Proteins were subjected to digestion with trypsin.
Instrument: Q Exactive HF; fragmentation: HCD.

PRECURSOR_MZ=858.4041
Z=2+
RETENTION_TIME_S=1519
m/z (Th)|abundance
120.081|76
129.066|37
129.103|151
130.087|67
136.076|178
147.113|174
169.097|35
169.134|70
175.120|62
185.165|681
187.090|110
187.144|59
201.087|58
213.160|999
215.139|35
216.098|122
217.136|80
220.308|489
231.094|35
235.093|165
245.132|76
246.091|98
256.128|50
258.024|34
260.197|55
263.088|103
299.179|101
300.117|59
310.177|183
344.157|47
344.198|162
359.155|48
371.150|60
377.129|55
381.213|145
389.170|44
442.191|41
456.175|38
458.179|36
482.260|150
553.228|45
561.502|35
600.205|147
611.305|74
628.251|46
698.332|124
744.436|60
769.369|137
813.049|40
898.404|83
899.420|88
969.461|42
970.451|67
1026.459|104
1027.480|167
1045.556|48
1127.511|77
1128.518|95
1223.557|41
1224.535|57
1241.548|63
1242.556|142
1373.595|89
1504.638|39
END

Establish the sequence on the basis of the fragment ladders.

The neutral mass calculated from the precursor m/z 858.4041 and charge 2+ is 1714.794 Da.

y ladder from the C-terminus, baseline water + proton = 19.018:
y1 147.113: +128.095 = K
y2 310.177: +163.064 = Y
y3 381.213: +71.036 = A
y4 482.260: +101.047 = T
y5 611.305: +129.045 = E
y6 698.332: +87.027 = S
y7 769.369: +71.037 = A
y8 898.404: +129.035 = E
y9 969.461: +71.057 = A
y11 1127.511: +158.050 = a gap that may be A + S, or G + T (this step gives no order)
y12 1241.548: +114.037 = N
Subtracting the last y ion from MH+: 474.25 = residues not identified by this step

b ladder, read from the N-terminal end, beginning with a proton (1.007):
b2 213.160: +212.153 = a gap that may be L/I + V (this step gives no order)
b3 344.198: +131.038 = M

The complement of y 1241.548 lies 131.06 from b 344.198: M

Together the steps give {212.153}MMN{158.050}AEASETAYK, with each open stretch written as its mass.

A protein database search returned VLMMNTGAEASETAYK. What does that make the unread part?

212.153 = VL (calculated 212.152)
158.050 = TG (calculated 158.069)
Total: 1714.791 Da calculated, 1714.794 Da from the precursor.

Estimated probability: 0.99
Peak annotations:
* 147.113 = y1
* 310.177 = y2
* 381.213 = y3
* 482.260 = y4
* 611.305 = y5
* 698.332 = y6
* 769.369 = y7
* 898.404 = y8
* 969.461 = y9
* 1026.459 = y10
* 1127.511 = y11
* 1241.548 = y12
* 213.160 = b2
* 344.198 = b3
* 129.103 = y1-H2O
* 130.087 = y1-NH3
* 1223.557 = y12-H2O
* 1224.535 = y12-NH3
* 185.165 = a2
* 129.066 = int. GA
* 201.087 = int. AE
* 216.098 = int. NT
* 217.136 = int. LM-CO
* 235.093 = int. MM-CO
* 245.132 = int. LM
* 246.091 = int. MN
* 263.088 = int. MM
* 344.157 = int. NTGA
* 359.155 = int. TGAE
* 377.129 = int. MMN
* 136.076 = imm(Y)
* 1128.518 = y11 isotope